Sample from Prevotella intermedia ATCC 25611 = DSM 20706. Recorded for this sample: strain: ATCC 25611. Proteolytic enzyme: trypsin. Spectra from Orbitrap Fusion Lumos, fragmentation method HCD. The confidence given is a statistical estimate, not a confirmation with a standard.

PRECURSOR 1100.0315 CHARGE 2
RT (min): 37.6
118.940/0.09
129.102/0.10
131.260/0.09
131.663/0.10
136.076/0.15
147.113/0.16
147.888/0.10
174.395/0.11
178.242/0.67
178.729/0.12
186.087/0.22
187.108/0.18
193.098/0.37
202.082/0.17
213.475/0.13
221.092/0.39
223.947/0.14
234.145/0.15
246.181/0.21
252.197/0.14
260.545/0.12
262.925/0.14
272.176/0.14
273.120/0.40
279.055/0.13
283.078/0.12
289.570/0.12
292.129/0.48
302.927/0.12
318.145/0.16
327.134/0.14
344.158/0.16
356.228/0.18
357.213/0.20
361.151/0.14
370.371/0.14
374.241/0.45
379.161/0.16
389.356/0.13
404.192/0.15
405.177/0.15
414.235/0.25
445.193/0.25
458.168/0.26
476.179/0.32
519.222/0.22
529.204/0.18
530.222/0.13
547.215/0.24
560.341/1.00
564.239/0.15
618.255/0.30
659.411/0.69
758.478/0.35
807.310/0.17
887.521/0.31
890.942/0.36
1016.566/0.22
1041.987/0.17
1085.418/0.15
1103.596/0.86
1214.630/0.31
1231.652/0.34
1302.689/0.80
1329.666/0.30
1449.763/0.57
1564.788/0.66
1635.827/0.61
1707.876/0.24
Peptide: GYASNAADFAQSEEVVK[Carboxymethyl]QVK (prob. 0.75)
Measured neutral mass: 2198.048 Da
Labelled peaks:
ion	m/z
y1+	147.113
y2+	246.181
y3+	374.241
y4+	560.341
y5+	659.411
y6+	758.478
y7+	887.521
y8+	1016.566
y9+	1103.596
y10+	1231.652
y11+	1302.689
y12+	1449.763
y13+	1564.788
y14+	1635.827
b2+	221.092
b3+	292.129
b4+	379.161
b6+	564.239
y1-H2O+	129.102
y3-H2O+	356.228
y3-NH3+	357.213
y10-NH3+	1214.630
b4-H2O+	361.151
b5-NH3+	476.179
b6-NH3+	547.215
b7-NH3+	618.255
a2+	193.098
int. NA	186.087
int. SN	202.082
int. ASN	273.120
int. ASNA	344.158
int. AADF	405.177
int. VK[Carboxymethyl]Q	414.235
int. SEEV	445.193
immonium Y	136.076